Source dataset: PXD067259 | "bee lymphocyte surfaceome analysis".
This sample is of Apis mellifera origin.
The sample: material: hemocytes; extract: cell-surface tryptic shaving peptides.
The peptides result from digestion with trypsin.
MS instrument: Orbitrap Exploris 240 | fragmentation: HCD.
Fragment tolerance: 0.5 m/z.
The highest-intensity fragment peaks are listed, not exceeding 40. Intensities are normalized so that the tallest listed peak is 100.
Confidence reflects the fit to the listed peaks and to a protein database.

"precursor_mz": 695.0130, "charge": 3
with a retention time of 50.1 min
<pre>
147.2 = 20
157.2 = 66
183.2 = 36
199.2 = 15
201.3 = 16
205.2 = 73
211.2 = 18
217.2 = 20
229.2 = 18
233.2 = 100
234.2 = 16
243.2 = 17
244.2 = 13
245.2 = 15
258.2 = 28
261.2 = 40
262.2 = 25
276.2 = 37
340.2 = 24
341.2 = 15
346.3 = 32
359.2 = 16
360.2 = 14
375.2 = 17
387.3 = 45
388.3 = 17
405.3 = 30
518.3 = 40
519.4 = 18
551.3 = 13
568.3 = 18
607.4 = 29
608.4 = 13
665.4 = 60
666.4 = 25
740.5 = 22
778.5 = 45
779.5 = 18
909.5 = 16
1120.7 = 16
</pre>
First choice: TMIFNPLENNMLFIEEK
P(correct): 0.99
Close rivals: none
Modifications: none
Intensity explained: 56%
From protein: Hemocytin isoform X1 (LOC411597, A0A7M7GRN2)
Location: 378-394
Specificity: one end was not made by the enzyme
Order taken from the database: T1-M2, F4-N5, P6-N10
Interpreted peaks: 147.2 (y1+), 205.2 (a2+), 233.2 (b2+), 258.2 (y2-H2O+), 276.2 (y2+), 346.3 (b3+), 387.3 (y3-H2O+), 405.3 (y3+), 518.3 (y4+), 519.4 (y4+ 13C), 607.4 (b5+), 608.4 (b5+ 13C), 665.4 (y5+), 666.4 (y5+ 13C), 778.5 (y6+), 779.5 (y6+ 13C), 909.5 (y7+)